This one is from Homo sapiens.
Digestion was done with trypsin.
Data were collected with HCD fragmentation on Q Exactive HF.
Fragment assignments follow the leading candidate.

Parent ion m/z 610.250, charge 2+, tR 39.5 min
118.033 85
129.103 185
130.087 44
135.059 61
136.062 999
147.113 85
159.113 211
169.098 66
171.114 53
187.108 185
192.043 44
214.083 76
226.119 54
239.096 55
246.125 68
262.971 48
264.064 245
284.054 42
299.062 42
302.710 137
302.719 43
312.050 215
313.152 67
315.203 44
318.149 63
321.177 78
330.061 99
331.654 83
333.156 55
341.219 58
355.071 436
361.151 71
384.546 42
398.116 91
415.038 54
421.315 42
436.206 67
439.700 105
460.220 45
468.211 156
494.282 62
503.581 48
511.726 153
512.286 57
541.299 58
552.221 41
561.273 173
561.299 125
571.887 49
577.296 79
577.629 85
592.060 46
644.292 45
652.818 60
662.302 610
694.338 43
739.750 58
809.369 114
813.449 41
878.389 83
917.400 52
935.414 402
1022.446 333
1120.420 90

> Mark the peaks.
662.30 y6; 935.41 y9-H3PO4; 1022.45 y10-H3PO4; 159.11 a2; 129.10 y1-H2O; 187.11 b2; 468.21 y9-H3PO4(2+); 511.73 y10-H3PO4(2+); 809.37 y7; 439.70 y8-H3PO4(2+); 1120.42 y10; 147.11 y1; 878.39 y8-H3PO4; 331.65 y6(2+); 321.18 y3; 313.15 b4-H3PO4; 436.21 y4; 169.10 b2-H2O; 226.12 b3-H2O; 460.22 b5-H3PO4; 644.29 y6-H2O; 130.09 y1-NH3

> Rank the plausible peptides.
VSGS[Phospho]FPEDSSK, 0.99

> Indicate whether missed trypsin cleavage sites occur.
None were missed.

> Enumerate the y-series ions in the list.
y1, y3, y4, y6, y7 and y10.

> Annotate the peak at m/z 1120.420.
The peak at m/z 1120.420 is y10: the last 10 residues (SGSFPEDSSK), charge 1+.